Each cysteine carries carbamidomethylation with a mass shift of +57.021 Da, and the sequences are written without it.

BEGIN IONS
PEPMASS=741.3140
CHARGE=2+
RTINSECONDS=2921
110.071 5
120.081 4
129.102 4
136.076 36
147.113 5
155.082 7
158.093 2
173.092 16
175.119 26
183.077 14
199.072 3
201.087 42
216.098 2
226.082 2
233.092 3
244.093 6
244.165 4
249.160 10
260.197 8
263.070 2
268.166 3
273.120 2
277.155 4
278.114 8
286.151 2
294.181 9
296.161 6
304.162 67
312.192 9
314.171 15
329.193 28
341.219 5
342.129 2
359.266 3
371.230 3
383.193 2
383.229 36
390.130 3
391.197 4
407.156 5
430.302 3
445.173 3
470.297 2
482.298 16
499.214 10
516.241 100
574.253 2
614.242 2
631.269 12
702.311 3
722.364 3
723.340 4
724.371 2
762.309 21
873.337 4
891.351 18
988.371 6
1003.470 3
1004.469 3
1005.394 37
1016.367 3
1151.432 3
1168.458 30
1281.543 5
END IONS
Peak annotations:
- 136.076: imm. Y
- 158.093: y1-NH3+
- 173.092: a2+
- 175.119: y1+
- 183.077: b2-H2O+
- 201.087: b2+
- 216.098: internal NE-CO
- 226.082: internal NE-H2O
- 244.093: internal NE
- 249.160: internal LY-CO
- 277.155: internal LY
- 278.114: internal YN
- 286.151: y2-H2O+
- 296.161: b3-H2O+
- 304.162: y2+
- 314.171: b3+
- 342.129: internal PDE
- 391.197: internal LYN
- 407.156: internal YNE
- 499.214: y4-NH3+
- 516.241: y4+
- 574.253: b5-NH3+
- 614.242: y5-NH3+
- 631.269: y5+
- 702.311: b6-H2O+
- 762.309: y6+
- 873.337: y7-H2O+
- 891.351: y7+
- 988.371: y8-NH3+
- 1005.394: y8+
- 1151.432: y9-NH3+
- 1168.458: y9+
- 1281.543: y10+
Sequence: EALYNEMDPDER
Confidence in the match: high
Theoretical neutral mass: 1480.6140 Da; Precursor mass error: -0.4 ppm; Cleavages seen: 9 of 11; From protein: Voltage-dependent P/Q-type calcium channel subunit alpha-1A (CACNA1A, O00555); Measured neutral mass: 1480.613 Da

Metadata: Species of origin: Homo sapiens. Sample conditions: clinical group: histologically normal; time: adult; material: frontal cortex; extract: basic reversed-phase peptide fractionation; method: basic reversed-phase fractionation, LTQ Orbitrap Elite; fraction: 11. Protein digestion was performed with trypsin. MS2 fragmentation method: HCD.